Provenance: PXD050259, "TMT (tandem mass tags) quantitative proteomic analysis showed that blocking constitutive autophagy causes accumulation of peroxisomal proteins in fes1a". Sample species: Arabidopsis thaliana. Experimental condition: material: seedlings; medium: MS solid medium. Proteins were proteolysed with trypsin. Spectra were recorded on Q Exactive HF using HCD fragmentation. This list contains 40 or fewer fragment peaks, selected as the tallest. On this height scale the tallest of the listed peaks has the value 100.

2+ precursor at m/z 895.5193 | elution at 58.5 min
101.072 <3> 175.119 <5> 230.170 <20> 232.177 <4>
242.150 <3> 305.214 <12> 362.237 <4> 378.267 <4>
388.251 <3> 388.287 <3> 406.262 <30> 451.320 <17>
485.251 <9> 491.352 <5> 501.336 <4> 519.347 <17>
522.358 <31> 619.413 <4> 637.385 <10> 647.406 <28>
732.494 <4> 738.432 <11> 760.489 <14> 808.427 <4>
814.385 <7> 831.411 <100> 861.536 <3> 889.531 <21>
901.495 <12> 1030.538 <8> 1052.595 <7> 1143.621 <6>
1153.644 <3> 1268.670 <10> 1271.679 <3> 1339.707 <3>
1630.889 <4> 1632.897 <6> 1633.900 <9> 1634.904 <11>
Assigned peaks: 522.36 y2, 406.26 b1, 647.41 b3, 889.53 b5, 451.32 y1, 519.35 b2, 760.49 b4, 901.50 y5, 305.21 whole tag, 738.43 y4, 637.39 y3, 1268.67 b8, 1030.54 y6, 1052.60 b6, 1143.62 y7, 491.35 a2, 378.27 a1, 619.41 a3, 501.34 b2-H2O, 732.49 a4, 1271.68 y8, 1339.71 b9, 242.15 internal-IQ, 1153.64 b7, 861.54 a5, 101.07 imm(Q)
Putative peptide: (tmtpro)-TIQLEYTDAK(tmtpro) - 90%
Mods: a TMTpro tag on the N-terminus and a TMTpro tag on K10 | Chemical formula: C68[13C]14H134N14[15N]4O25 | Monoisotopic mass: 1789.0119 Da | Mass error: +6.8 ppm | Bonds covered: 9 of 9 | Measured neutral mass: 1789.024 Da | Order not fixed by the main ion series: none